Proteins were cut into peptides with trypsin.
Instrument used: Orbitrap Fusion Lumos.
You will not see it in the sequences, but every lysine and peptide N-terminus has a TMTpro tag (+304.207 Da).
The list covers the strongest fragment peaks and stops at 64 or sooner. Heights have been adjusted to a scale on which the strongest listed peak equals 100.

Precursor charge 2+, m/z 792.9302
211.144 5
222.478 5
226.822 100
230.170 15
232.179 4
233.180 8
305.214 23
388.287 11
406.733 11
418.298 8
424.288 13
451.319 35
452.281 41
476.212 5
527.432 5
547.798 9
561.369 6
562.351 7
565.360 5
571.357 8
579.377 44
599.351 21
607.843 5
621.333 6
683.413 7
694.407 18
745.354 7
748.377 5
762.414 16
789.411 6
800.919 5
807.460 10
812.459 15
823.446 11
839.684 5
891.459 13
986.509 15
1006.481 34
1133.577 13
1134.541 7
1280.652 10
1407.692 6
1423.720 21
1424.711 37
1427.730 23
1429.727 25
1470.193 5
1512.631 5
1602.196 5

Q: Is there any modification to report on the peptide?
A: Yep: deamidation on N5.

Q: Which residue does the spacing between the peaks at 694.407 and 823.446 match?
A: The spacing comes out at 129.039. That corresponds to glutamate (E), residue mass 129.043.

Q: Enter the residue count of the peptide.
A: Peptide length = 7 residues.

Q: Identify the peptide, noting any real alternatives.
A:
1. FFYEN[Deamidated]QK: 0.99

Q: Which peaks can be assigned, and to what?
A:
- whole tag, 305.214
- a1, 424.288
- y1, 451.319
- b1, 452.281
- y2-H2O, 561.369
- y2-NH3, 562.351
- a2, 571.357
- y2, 579.377
- b2, 599.351
- y3, 694.407
- b3, 762.414
- y4, 823.446
- b4, 891.459
- y5, 986.509
- b5, 1006.481
- y6, 1133.577
- b6, 1134.541